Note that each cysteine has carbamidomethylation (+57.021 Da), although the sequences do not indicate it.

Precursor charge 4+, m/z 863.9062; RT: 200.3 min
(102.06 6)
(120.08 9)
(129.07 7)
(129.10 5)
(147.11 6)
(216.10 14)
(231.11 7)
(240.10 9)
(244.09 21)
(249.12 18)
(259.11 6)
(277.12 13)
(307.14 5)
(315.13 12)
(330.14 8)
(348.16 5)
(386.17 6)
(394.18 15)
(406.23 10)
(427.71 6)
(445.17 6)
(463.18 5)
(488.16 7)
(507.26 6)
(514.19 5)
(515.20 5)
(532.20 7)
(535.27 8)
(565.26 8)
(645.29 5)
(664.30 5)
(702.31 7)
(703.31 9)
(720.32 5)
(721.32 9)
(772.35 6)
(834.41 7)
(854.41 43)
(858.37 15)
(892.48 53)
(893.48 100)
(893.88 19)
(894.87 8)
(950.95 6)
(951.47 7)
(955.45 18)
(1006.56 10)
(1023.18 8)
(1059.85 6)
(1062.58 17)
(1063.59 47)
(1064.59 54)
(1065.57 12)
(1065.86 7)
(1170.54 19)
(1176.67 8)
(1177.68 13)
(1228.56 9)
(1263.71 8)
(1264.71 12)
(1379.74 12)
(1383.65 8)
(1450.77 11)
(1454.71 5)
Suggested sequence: NEAACDIARQVADEGDALVAGGVSQTPSYLSCK
Assignment confidence: 99%
Modified residues: only the fixed ones; Calculated monoisotopic mass: 3451.5984 Da; Bond coverage: 16 of 32; Protein match: Betaine--homocysteine S-methyltransferase 1 (BHMT, Q93088); Measured neutral mass: 3451.596 Da; Residues whose order the peaks leave open: N1-E2, C5-Q10, A12-E14, G15-D16, L18-A20, G21-V23, S24-Q25, P27-Y29
Fragment ions:
ion	m/z
immonium E	102.06
y1-H2O	129.10
y1	147.11
a2	216.10
b2	244.09
y2	307.14
b3	315.13
int. PSY-H2O	330.14
int. PSY	348.16
b4	386.17
y3	394.18
y7 2+	427.71
y4	507.26
b10 2+	565.26
b14 2+	772.35
y7	854.41
b16 2+	858.37
b17 2+	893.88
y8	955.45
y10	1170.54
b11	1228.56
y13	1383.65

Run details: Taxonomy: Homo sapiens. Recorded for this sample: method: Q Exactive, LC-MS/MS. The fragmentation method was HCD.